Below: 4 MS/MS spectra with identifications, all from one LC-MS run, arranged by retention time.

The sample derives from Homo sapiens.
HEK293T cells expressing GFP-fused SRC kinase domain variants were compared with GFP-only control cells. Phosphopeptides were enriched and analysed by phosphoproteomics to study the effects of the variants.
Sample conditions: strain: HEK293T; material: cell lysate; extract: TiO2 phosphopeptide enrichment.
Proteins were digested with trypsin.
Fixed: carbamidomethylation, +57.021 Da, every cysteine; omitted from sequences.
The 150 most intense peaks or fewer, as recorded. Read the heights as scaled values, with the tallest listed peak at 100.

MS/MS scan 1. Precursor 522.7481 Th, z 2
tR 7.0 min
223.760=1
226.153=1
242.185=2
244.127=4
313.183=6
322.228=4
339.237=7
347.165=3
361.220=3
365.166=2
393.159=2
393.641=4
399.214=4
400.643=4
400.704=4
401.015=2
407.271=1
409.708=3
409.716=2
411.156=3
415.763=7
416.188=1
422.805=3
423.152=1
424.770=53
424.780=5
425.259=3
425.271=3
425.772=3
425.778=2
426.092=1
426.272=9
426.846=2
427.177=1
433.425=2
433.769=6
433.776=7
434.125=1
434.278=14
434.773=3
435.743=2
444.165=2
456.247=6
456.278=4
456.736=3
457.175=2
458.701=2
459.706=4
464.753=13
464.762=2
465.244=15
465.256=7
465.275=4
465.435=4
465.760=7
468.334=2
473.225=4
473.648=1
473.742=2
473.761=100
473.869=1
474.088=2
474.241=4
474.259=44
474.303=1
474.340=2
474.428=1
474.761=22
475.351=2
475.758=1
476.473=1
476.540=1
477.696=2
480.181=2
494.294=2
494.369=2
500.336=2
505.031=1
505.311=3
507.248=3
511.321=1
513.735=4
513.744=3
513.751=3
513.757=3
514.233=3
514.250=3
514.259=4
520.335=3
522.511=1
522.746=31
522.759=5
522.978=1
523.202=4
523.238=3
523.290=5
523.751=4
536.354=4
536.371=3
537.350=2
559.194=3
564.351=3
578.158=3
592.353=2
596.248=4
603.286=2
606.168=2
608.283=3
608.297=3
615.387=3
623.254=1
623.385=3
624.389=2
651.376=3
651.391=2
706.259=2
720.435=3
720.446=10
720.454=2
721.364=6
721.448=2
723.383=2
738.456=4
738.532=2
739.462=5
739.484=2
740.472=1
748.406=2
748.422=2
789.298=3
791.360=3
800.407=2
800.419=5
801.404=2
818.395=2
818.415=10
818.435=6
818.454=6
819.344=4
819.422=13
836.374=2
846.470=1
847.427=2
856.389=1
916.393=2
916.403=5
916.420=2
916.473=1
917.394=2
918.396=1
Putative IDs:
#1 KPIKS[+79.9663]PS[+79.9663]K [99%]
Fragment assignments: b2 226.153; y3-H3PO4 313.183; b3 339.237; y3-H2O 393.159; b7-H3PO4 2+ 400.704; y7-H3PO4 2+ 409.716; y3 411.156; y7 2+ 458.701; p-H3PO4 2+ 473.761; y4-H3PO4 480.181; p-H2O 2+ 513.744; p 2+ 522.746; b5-H3PO4 536.354; y4 578.158; internal PIKS[+79.9663]P 603.286; y5-H3PO4 608.283; y5 706.259; y6-H3PO4 721.364; b7-H3PO4 800.407; y7-H3PO4 818.415; y6 819.344; y7 916.403

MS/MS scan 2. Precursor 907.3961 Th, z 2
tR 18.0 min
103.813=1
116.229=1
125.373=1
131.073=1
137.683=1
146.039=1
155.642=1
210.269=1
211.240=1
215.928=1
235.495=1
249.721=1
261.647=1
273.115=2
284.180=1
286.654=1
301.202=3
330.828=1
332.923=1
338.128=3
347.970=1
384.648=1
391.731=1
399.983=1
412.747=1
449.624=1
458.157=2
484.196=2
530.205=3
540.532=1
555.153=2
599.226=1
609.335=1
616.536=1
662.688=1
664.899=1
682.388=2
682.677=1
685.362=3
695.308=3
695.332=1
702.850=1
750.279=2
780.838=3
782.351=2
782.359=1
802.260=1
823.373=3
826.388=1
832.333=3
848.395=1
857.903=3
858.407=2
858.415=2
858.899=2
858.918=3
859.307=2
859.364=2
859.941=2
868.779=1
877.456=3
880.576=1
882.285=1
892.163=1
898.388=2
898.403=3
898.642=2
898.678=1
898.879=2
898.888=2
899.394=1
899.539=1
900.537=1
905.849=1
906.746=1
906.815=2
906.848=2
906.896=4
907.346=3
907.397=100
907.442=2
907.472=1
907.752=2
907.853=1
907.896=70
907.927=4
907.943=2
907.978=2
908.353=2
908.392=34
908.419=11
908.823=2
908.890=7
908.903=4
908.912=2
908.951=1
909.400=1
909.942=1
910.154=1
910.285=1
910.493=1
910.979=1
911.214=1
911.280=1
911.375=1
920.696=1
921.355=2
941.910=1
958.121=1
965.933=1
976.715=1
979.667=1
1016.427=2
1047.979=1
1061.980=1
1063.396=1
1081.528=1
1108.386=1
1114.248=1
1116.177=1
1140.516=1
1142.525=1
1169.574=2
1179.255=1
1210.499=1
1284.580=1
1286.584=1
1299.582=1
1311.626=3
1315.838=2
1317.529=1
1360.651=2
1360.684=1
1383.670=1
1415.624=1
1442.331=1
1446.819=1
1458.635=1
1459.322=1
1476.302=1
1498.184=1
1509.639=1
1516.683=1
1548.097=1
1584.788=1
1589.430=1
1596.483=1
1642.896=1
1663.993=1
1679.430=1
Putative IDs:
#1 MSHSSSGSASLSQVS[+79.9663]PGK [85%]
Fragment assignments: b3-H2O 338.128; b5 530.205; b6-H2O 599.226; y6 695.308; y7 782.351; b9 832.333; p-H2O 2+ 898.388; p-NH3 2+ 898.879; p 2+ 907.397; y11 1140.516; y13 1284.580; y15-H3PO4 1360.684; b15-H3PO4 1415.624; y15 1458.635; y17-H3PO4 1584.788

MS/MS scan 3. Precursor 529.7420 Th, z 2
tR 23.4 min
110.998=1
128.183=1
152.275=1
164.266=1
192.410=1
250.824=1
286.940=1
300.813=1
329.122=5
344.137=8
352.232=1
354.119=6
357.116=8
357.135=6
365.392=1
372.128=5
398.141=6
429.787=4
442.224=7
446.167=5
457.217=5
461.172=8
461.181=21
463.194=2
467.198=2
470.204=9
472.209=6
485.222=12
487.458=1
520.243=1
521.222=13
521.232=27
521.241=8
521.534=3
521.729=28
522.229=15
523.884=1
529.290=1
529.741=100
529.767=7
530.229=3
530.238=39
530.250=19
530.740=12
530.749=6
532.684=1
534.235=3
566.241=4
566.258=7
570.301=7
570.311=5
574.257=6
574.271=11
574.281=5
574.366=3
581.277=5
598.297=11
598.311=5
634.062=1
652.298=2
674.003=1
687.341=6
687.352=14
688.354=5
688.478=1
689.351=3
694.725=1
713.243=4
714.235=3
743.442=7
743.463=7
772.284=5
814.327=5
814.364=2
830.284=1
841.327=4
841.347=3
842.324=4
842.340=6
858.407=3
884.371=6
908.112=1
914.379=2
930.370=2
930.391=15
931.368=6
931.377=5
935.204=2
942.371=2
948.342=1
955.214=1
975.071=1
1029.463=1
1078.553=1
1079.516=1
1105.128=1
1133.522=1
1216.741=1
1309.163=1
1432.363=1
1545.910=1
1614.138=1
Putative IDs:
#1 KY[+79.9663]IIY[+79.9663]AK [99%]
Fragment assignments: a2 344.137; b2-H2O 354.119; b2 372.128; a3 457.217; y3 461.181; b3-H2O 467.198; internal Y[+79.9663]II 470.204; b3 485.222; p-NH3 2+ 521.222; p 2+ 529.741; p 2+ 13C 530.238; p 2+ 13C2 530.740; a4 570.301; y4 574.257; b4-NH3 581.277; b4 598.297; y5 687.352; y5 13C 688.354; y5 13C2 689.351; b5 841.327; y6 930.370

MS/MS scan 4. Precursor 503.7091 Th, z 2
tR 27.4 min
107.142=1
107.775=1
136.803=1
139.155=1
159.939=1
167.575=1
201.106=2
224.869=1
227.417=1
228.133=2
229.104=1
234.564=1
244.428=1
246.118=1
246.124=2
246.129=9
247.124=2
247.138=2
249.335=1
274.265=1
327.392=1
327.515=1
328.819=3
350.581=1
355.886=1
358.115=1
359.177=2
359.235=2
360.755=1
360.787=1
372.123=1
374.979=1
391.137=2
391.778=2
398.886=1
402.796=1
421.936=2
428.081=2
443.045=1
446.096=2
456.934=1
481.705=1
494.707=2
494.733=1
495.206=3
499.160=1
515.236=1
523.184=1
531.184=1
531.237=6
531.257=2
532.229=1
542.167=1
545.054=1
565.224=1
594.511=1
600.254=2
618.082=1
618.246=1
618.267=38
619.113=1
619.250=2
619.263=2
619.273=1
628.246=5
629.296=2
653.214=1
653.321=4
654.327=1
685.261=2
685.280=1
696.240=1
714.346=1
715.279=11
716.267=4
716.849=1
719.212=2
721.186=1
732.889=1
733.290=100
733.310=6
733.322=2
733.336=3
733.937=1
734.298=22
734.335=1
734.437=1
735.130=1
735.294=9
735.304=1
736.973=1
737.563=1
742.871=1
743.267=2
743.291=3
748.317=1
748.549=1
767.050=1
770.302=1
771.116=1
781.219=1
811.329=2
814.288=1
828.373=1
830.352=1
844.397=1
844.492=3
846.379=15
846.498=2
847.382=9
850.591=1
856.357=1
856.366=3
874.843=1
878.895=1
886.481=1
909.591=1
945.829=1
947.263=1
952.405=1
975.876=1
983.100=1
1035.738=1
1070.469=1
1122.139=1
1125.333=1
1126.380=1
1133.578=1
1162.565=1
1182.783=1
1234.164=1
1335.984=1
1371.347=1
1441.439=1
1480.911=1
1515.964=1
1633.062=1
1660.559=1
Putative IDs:
#1 CLDSY[+79.9663]LR [99%]
Fragment assignments: a2 246.129; internal DSY[+79.9663] 446.096; p-H2O 2+ 494.707; y3 531.237; y4-H2O 600.254; y4 618.267; y5-H2O 715.279; y5-NH3 716.267; b5 719.212; y5 733.290; b6-H2O 814.288; y6-H2O 828.373; y6 846.379; y6 13C 847.382